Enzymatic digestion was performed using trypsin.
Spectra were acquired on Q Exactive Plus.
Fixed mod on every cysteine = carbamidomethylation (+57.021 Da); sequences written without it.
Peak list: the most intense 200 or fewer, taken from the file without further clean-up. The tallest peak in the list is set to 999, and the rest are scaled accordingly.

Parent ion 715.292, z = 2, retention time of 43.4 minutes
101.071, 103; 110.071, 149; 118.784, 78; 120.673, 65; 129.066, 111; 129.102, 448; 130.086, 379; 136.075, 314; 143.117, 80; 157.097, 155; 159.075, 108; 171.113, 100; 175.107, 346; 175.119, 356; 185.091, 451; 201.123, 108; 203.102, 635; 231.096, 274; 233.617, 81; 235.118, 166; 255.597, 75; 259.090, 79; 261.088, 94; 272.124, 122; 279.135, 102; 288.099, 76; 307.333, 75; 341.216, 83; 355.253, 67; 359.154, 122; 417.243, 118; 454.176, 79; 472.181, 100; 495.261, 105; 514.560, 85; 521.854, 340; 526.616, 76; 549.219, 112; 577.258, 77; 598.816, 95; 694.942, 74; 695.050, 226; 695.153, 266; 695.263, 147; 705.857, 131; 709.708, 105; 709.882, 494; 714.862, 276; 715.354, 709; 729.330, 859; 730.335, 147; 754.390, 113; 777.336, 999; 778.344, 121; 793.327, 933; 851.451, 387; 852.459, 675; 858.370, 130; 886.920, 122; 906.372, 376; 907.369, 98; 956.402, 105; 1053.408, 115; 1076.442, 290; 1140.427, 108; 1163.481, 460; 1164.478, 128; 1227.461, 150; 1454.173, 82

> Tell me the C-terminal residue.
Arginine (R)

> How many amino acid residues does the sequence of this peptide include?
It has 12 residues.

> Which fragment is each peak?
a2+ (175.107), y1+ (175.119), b2-H2O+ (185.091), b2+ (203.102), b3-H2O+ (272.124), b4-H2O+ (359.154), internal PNEM (472.181), y4-NH3+ (549.219), y6+ (777.336), y6+ isotope (778.344), y7+ (906.372), y7+ isotope (907.369), y8+ (1053.408), y9-CH4SO+ (1076.442), y9+ (1140.427), y10-CH4SO+ (1163.481), y10-CH4SO+ isotope (1164.478), y10+ (1227.461)

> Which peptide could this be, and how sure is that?
1. TTSSM(+15.99)EPNEMMR | 0.95

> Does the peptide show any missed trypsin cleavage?
Missed sites: 0.

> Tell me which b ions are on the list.
b2.

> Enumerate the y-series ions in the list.
y1, y6, y7, y8, y9 and y10.

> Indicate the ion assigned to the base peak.
Peak m/z 777.336 -> y6+: the last 6 residues (PNEMMR), charge 1+.